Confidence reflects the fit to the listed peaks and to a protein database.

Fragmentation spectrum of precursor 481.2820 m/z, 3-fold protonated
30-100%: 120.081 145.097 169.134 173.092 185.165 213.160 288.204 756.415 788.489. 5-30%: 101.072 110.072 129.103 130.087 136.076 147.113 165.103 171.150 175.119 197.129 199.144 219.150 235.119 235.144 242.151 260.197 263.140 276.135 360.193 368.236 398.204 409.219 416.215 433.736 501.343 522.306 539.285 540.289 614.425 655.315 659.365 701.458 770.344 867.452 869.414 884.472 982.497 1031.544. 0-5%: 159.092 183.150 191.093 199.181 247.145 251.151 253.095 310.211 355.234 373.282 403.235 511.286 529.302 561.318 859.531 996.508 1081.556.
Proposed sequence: VLVVFQPHLFSR (secure)
Theoretical neutral mass: 1440.8242 Da | Protein: UDP-N-acetylmuramate--L-alanine ligase (murC, A0ABY3YWV4) | Measured neutral mass: 1440.824 Da | Residues the ladder does not order: V1-L2, F10-S11
Ions assigned:
756.415  y6
185.165  a2
213.160  b2
120.081  immonium F
1031.544  y8
110.072  immonium H
101.072  immonium Q
659.365  y5
175.119  y1
867.452  y7-NH3
884.472  y7
522.306  y4
409.219  y3
433.736  y7-H2O^2

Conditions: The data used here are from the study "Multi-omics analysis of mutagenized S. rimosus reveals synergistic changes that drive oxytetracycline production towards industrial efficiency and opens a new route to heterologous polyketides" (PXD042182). The sample analysed here came from Streptomyces rimosus subsp. rimosus. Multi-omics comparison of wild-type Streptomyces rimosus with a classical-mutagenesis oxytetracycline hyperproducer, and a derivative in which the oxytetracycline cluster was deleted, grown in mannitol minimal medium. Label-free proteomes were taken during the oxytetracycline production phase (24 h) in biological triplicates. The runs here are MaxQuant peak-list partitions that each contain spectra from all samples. Experimental condition: material: cells. Digestion enzyme: trypsin. Data were collected on Q Exactive HF. The software merged each recognised isotope cluster into one peak at charge 1.